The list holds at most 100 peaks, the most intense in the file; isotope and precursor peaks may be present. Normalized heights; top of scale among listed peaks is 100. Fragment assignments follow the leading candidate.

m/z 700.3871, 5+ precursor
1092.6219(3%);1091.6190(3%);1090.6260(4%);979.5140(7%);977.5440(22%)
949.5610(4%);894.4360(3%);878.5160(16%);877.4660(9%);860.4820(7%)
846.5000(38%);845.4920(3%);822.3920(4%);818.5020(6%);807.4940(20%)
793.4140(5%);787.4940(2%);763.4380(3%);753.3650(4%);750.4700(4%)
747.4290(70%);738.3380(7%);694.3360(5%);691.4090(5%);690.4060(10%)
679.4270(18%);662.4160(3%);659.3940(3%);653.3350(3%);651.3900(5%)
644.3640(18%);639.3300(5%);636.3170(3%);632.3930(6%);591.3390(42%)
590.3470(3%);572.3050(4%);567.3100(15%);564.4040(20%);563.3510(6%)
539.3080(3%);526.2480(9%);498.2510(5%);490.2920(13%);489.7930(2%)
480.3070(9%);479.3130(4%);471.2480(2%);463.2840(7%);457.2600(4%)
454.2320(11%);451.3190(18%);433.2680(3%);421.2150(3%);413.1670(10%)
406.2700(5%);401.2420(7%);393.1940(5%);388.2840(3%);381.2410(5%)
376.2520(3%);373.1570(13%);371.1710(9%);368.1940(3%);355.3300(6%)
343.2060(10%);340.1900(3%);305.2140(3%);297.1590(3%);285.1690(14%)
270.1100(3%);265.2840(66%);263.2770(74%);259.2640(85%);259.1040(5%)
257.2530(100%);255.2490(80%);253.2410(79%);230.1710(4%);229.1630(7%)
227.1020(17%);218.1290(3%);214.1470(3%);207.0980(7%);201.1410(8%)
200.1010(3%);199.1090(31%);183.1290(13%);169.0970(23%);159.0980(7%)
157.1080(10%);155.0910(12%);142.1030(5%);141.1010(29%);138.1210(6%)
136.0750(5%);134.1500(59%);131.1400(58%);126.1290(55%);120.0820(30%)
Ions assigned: 451.32 [y1 +K(+304.21)] | 564.40 [y2 +L] | 679.43 [y3 +D] | 750.47 [y4 +A] | 807.49 [y5 +G] | 878.52 [y6 +A] | 949.56 [y7 +A] | 406.27 [b1 +(+304.21)-T] | 463.28 [b2 +G] | 591.34 [b3 +Q] | 690.41 [b4 +V] | 747.43 [b5 +G] | 846.50 [b6 +V] | 977.54 [b7 +M] | 1090.63 [b8 +L] | 662.42 [y3-NH3] | 563.35 [a3] | 818.50 [a6] | 200.10 [internal-AAG] | 368.19 [internal-PAQA] | 413.17 [internal-PEGE] | 454.23 [internal-PEVQ] | 526.25 [internal-PEGEL] | 567.31 [internal-PEVQL] | 305.21 [cleaved tag] | 126.13 [reporter ion] | 131.14 [reporter ion] | 134.15 [reporter ion] | 691.41 [b4 iso1]
Candidate sequences:
- (+304.21)-TGQVGVMLPEVQLPEGELPAQAAAGADLK(+304.21): confident
Modifications: a TMTpro tag on the N-terminus and a TMTpro tag on K29
Chemical formula: C142[13C]14H259N35[15N]4O48S
Bond coverage: 15 of 28
From protein: Protein AHNAK2 isoform X2 (Ahnak2, A0A9J7FZR3)
Neutral mass: 3496.899 Da

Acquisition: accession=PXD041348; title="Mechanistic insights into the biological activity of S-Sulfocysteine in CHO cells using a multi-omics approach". The sample originates from Cricetulus griseus. Recorded for this sample: run type: fraction series; strain: CHO-K1 GS; material: cells; extract: tryptic peptides, high pH reversed-phase fraction; fraction: fraction 3. Peptides were produced with trypsin as the protease. Instrument for these spectra: timsTOF Pro.